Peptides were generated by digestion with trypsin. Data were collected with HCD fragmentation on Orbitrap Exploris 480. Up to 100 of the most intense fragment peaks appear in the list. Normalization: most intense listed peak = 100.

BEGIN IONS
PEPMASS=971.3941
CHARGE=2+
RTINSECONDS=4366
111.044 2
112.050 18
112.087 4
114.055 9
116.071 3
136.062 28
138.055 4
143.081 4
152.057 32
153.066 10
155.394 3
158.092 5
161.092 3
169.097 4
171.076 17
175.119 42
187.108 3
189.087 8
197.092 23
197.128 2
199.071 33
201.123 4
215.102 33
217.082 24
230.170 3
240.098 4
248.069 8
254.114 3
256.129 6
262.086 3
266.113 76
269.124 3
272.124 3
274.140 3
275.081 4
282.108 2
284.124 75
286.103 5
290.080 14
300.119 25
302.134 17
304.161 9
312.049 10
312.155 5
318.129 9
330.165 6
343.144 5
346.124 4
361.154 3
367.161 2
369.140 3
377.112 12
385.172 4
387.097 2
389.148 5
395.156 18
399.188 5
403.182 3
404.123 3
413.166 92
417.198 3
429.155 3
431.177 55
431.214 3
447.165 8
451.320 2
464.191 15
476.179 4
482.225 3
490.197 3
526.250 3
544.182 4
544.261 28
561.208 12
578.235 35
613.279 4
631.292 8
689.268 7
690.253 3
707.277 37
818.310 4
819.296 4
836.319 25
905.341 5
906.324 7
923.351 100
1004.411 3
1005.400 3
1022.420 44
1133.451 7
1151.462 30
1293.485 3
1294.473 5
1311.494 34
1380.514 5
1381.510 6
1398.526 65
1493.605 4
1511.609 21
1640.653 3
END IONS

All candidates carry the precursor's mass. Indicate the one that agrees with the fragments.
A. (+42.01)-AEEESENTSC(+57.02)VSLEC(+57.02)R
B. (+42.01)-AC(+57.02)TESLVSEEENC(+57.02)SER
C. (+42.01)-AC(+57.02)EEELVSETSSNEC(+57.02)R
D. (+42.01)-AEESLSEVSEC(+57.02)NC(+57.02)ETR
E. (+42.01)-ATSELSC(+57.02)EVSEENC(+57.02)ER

(+42.01)-ATSELSC(+57.02)EVSEENC(+57.02)ER, candidate E.

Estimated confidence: very strong
Interpreted peaks: 175.119 is y(1), 304.161 is y(2), 464.191 is y(3), 578.235 is y(4), 707.277 is y(5), 836.319 is y(6), 923.351 is y(7), 1022.420 is y(8), 1151.462 is y(9), 1311.494 is y(10), 1398.526 is y(11), 1511.609 is y(12), 1640.653 is y(13), 114.055 is b(1), 215.102 is b(2), 302.134 is b(3), 431.177 is b(4), 544.261 is b(5), 631.292 is b(6), 158.092 is y(1)-NH3, 447.165 is y(3)-NH3, 561.208 is y(4)-NH3, 689.268 is y(5)-H2O, 690.253 is y(5)-NH3, 818.310 is y(6)-H2O, 819.296 is y(6)-NH3, 905.341 is y(7)-H2O, 906.324 is y(7)-NH3, 1004.411 is y(8)-H2O, 1005.400 is y(8)-NH3, 1133.451 is y(9)-H2O, 1293.485 is y(10)-H2O, 1294.473 is y(10)-NH3, 1380.514 is y(11)-H2O, 1381.510 is y(11)-NH3, 1493.605 is y(12)-H2O, 197.092 is b(2)-H2O, 284.124 is b(3)-H2O, 413.166 is b(4)-H2O, 526.250 is b(5)-H2O, 613.279 is b(6)-H2O, 187.108 is a(2), 274.140 is a(3), 403.182 is a(4), 161.092 is int(TS-CO), 171.076 is int(TS-H2O), 189.087 is int(TS), 199.071 is int(SE-H2O), 201.123 is int(LS), 217.082 is int(SE), 248.069 is int(SC(+57.02)), 262.086 is int(C(+57.02)E-CO), 275.081 is int(NC(+57.02)), 290.080 is int(C(+57.02)E), 300.119 is int(TSE-H2O), 312.155 is int(SEL-H2O), 318.129 is int(TSE), 330.165 is int(SEL), 343.144 is int(LSC(+57.02)-H2O), 346.124 is int(SEE), 361.154 is int(LSC(+57.02)), 377.112 is int(SC(+57.02)E), 389.148 is int(C(+57.02)EV), 404.123 is int(ENC(+57.02)), 417.198 is int(SELS), 431.214 is int(TSEL), 476.179 is int(SC(+57.02)EV), 490.197 is int(ELSC(+57.02)), 112.087 is imm. R-NH3